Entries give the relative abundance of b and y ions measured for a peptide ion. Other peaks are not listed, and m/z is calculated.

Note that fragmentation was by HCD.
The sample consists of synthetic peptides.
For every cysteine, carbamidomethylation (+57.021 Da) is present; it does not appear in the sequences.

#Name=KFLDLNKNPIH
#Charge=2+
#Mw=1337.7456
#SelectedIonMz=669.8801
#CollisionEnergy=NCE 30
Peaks
mz=156.08; rel=100; ann=y(1)
mz=269.16; rel=4; ann=y(2)
mz=276.17; rel=4; ann=b(2)
mz=366.21; rel=9; ann=b(6)(2+)
mz=366.21; rel=9; ann=y(3)
mz=389.25; rel=2; ann=b(3)
mz=475.76; rel=2; ann=y(8)(2+)
mz=480.26; rel=4; ann=y(4)
mz=504.28; rel=3; ann=b(4)
mz=532.30; rel=2; ann=y(9)(2+)
mz=535.80; rel=4; ann=b(9)(2+)
mz=605.83; rel=5; ann=y(10)(2+)
mz=722.39; rel=4; ann=y(6)
mz=835.48; rel=4; ann=y(7)
mz=859.50; rel=4; ann=b(7)
mz=950.51; rel=5; ann=y(8)
mz=973.55; rel=4; ann=b(8)
mz=1063.59; rel=5; ann=y(9)
mz=1183.68; rel=11; ann=b(10)
mz=1210.66; rel=4; ann=y(10)

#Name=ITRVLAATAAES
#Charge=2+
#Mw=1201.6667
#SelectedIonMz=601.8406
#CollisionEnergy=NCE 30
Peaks
mz=106.05; rel=34; ann=y(1)
mz=215.14; rel=6; ann=b(2)
mz=235.09; rel=25; ann=y(2)
mz=306.13; rel=8; ann=y(3)
mz=363.24; rel=4; ann=b(7)(2+)
mz=377.17; rel=5; ann=y(4)
mz=413.76; rel=33; ann=b(8)(2+)
mz=449.28; rel=39; ann=b(9)(2+)
mz=470.31; rel=5; ann=b(4)
mz=484.80; rel=15; ann=b(10)(2+)
mz=583.39; rel=16; ann=b(5)
mz=654.43; rel=23; ann=b(6)
mz=725.47; rel=39; ann=b(7)
mz=826.51; rel=47; ann=b(8)
mz=897.55; rel=89; ann=b(9)
mz=968.59; rel=100; ann=b(10)

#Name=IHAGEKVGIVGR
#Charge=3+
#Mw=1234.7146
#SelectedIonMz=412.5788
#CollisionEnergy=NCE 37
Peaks
mz=175.12; rel=15; ann=y(1)
mz=232.14; rel=9; ann=y(2)
mz=251.15; rel=29; ann=b(2)
mz=322.19; rel=8; ann=b(3)
mz=331.21; rel=24; ann=y(3)
mz=364.74; rel=3; ann=y(7)(2+)
mz=379.21; rel=3; ann=b(4)
mz=396.72; rel=1; ann=b(8)(2+)
mz=444.29; rel=10; ann=y(4)
mz=457.77; rel=1; ann=y(9)(2+)
mz=493.29; rel=3; ann=y(10)(2+)
mz=501.31; rel=100; ann=y(5)
mz=508.25; rel=4; ann=b(5)
mz=561.82; rel=1; ann=y(11)(2+)
mz=600.38; rel=33; ann=y(6)
mz=636.35; rel=1; ann=b(6)
mz=728.48; rel=6; ann=y(7)
mz=857.52; rel=1; ann=y(8)
mz=914.54; rel=4; ann=y(9)
mz=985.58; rel=2; ann=y(10)

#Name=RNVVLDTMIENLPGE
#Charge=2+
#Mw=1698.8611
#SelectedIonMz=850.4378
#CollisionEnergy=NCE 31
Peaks
mz=148.06; rel=5; ann=y(1)
mz=205.08; rel=4; ann=y(2)
mz=302.13; rel=100; ann=y(3)
mz=399.73; rel=2; ann=b(7)(2+)
mz=415.22; rel=6; ann=y(4)
mz=465.25; rel=3; ann=b(8)(2+)
mz=469.29; rel=3; ann=b(4)
mz=521.79; rel=4; ann=b(9)(2+)
mz=582.37; rel=6; ann=b(5)
mz=586.31; rel=3; ann=b(10)(2+)
mz=643.33; rel=3; ann=b(11)(2+)
mz=697.40; rel=13; ann=b(6)
mz=699.87; rel=11; ann=b(12)(2+)
mz=798.45; rel=6; ann=b(7)
mz=929.49; rel=15; ann=b(8)
mz=1042.57; rel=10; ann=b(9)
mz=1171.61; rel=9; ann=b(10)
mz=1285.66; rel=16; ann=b(11)
mz=1398.74; rel=41; ann=b(12)

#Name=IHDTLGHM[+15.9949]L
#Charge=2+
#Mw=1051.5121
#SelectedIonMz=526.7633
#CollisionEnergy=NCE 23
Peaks
mz=251.15; rel=54; ann=b(2)
mz=279.14; rel=17; ann=y(2)
mz=366.18; rel=12; ann=b(3)
mz=387.70; rel=8; ann=b(7)(2+)
mz=416.20; rel=3; ann=y(3)
mz=461.22; rel=50; ann=b(8)(2+)
mz=467.22; rel=5; ann=b(4)
mz=470.22; rel=100; ann=y(8)(2+)
mz=473.22; rel=12; ann=y(4)
mz=580.31; rel=7; ann=b(5)
mz=586.30; rel=5; ann=y(5)
mz=637.33; rel=3; ann=b(6)
mz=687.35; rel=15; ann=y(6)
mz=774.39; rel=12; ann=b(7)
mz=802.38; rel=83; ann=y(7)
mz=939.44; rel=3; ann=y(8)

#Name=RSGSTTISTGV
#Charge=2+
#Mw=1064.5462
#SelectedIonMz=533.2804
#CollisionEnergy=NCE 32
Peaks
mz=118.09; rel=20; ann=y(1)
mz=175.11; rel=86; ann=y(2)
mz=244.14; rel=1; ann=b(2)
mz=276.16; rel=34; ann=y(3)
mz=295.65; rel=4; ann=b(6)(2+)
mz=352.19; rel=7; ann=b(7)(2+)
mz=363.19; rel=23; ann=y(4)
mz=388.19; rel=4; ann=b(4)
mz=395.71; rel=16; ann=b(8)(2+)
mz=446.23; rel=1; ann=b(9)(2+)
mz=476.27; rel=7; ann=y(5)
mz=489.24; rel=12; ann=b(5)
mz=590.29; rel=87; ann=b(6)
mz=703.37; rel=100; ann=b(7)
mz=790.41; rel=57; ann=b(8)
mz=891.45; rel=45; ann=b(9)
mz=948.47; rel=20; ann=b(10)

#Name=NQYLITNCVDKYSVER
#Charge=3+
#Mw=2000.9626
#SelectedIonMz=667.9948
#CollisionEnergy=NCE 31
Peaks
mz=175.12; rel=10; ann=y(1)
mz=243.11; rel=54; ann=b(2)
mz=304.16; rel=3; ann=y(2)
mz=391.21; rel=2; ann=y(6)(2+)
mz=406.17; rel=27; ann=b(3)
mz=490.26; rel=10; ann=y(4)
mz=519.26; rel=6; ann=b(4)
mz=578.28; rel=8; ann=y(9)(2+)
mz=635.30; rel=16; ann=y(10)(2+)
mz=653.33; rel=10; ann=y(5)
mz=685.82; rel=82; ann=y(11)(2+)
mz=742.36; rel=85; ann=y(12)(2+)
mz=781.42; rel=16; ann=y(6)
mz=798.91; rel=87; ann=y(13)(2+)
mz=880.44; rel=100; ann=y(14)(2+)
mz=896.45; rel=18; ann=y(7)
mz=995.52; rel=11; ann=y(8)
mz=1155.55; rel=3; ann=y(9)
mz=1269.59; rel=8; ann=y(10)
mz=1370.64; rel=11; ann=y(11)
mz=1483.72; rel=3; ann=y(12)

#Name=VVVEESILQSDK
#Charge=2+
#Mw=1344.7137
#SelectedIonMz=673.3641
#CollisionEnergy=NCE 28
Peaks
mz=147.11; rel=7; ann=y(1)
mz=199.14; rel=100; ann=b(2)
mz=262.14; rel=3; ann=y(2)
mz=298.21; rel=21; ann=b(3)
mz=349.17; rel=17; ann=y(3)
mz=427.26; rel=8; ann=b(4)
mz=477.23; rel=19; ann=y(4)
mz=524.76; rel=2; ann=y(9)(2+)
mz=556.30; rel=6; ann=b(5)
mz=574.30; rel=16; ann=y(10)(2+)
mz=590.31; rel=23; ann=y(5)
mz=623.83; rel=3; ann=y(11)(2+)
mz=643.33; rel=2; ann=b(6)
mz=703.40; rel=11; ann=y(6)
mz=756.41; rel=1; ann=b(7)
mz=790.43; rel=33; ann=y(7)
mz=869.50; rel=2; ann=b(8)
mz=919.47; rel=41; ann=y(8)
mz=1048.52; rel=53; ann=y(9)
mz=1147.58; rel=84; ann=y(10)
mz=1246.65; rel=5; ann=y(11)

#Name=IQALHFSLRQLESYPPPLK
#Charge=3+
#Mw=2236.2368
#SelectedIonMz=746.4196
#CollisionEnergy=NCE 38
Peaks
mz=147.11; rel=36; ann=y(1)
mz=242.15; rel=83; ann=b(2)
mz=260.20; rel=14; ann=y(2)
mz=313.19; rel=75; ann=b(3)
mz=357.25; rel=42; ann=y(3)
mz=399.22; rel=2; ann=b(7)(2+)
mz=426.27; rel=6; ann=b(4)
mz=454.30; rel=100; ann=y(4)
mz=533.81; rel=4; ann=b(9)(2+)
mz=551.36; rel=80; ann=y(5)
mz=563.33; rel=7; ann=b(5)
mz=597.84; rel=12; ann=b(10)(2+)
mz=654.38; rel=12; ann=b(11)(2+)
mz=710.40; rel=9; ann=b(6)
mz=718.90; rel=27; ann=b(12)(2+)
mz=762.42; rel=69; ann=b(13)(2+)
mz=764.43; rel=10; ann=y(13)(2+)
mz=837.96; rel=19; ann=y(14)(2+)
mz=843.95; rel=21; ann=b(14)(2+)
mz=892.48; rel=3; ann=b(15)(2+)
mz=906.49; rel=12; ann=y(15)(2+)
mz=963.04; rel=2; ann=y(16)(2+)
mz=998.55; rel=12; ann=y(17)(2+)